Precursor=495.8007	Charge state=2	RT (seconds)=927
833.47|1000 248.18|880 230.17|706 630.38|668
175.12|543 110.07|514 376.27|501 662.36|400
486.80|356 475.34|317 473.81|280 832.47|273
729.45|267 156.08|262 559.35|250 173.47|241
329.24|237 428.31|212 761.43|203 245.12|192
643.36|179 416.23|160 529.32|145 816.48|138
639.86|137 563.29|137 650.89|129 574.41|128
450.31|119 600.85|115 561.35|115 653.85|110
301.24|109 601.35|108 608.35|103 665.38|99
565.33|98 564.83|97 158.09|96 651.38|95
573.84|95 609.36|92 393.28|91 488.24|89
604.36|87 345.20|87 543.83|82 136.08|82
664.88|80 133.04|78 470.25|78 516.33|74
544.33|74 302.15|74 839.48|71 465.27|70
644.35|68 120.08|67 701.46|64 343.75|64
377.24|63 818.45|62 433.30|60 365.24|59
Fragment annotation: {"y1-NH3": 158.09, "y1": 175.12, "intact tag": 230.17, "y2-NH3": 245.12, "a1": 301.24, "int(VMA)": 302.15, "b1": 329.24, "b2": 428.31, "parent-H2O²⁺": 486.80, "b3": 559.35, "y5": 563.29, "b4": 630.38, "y6-H2O": 644.35, "y6": 662.36, "a5": 701.46, "b5": 729.45, "b6": 816.48}
Likeliest peptide: [+229.1629]-VVMAVSR (99%)
Modified residues: a TMT 6/10/11-plex tag on the N-terminus; Calculated mass: 989.5895 Da; Error: -2.7 ppm; Intensity explained: 36%; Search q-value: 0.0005; From protein: Putative FAD binding protein (CTHT_0047620, G0SAS8); Protein positions: 293-299; Protein's organism: Chaetomium thermophilum; Residues the ladder does not order: none

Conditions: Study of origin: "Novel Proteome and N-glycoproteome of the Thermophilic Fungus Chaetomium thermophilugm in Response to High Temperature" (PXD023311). The sample was prepared from Thermochaetoides thermophila. Recorded for this sample: strain: CGMCC 3.17990; material: mycelium; medium: CCM medium; time: 3 days growth; temperature: 30, 50 and 55 °C mixed in one TMT set; fraction: 12. Digest: trypsin. Fragmentation was carried out by HCD, with Q Exactive Plus as the instrument.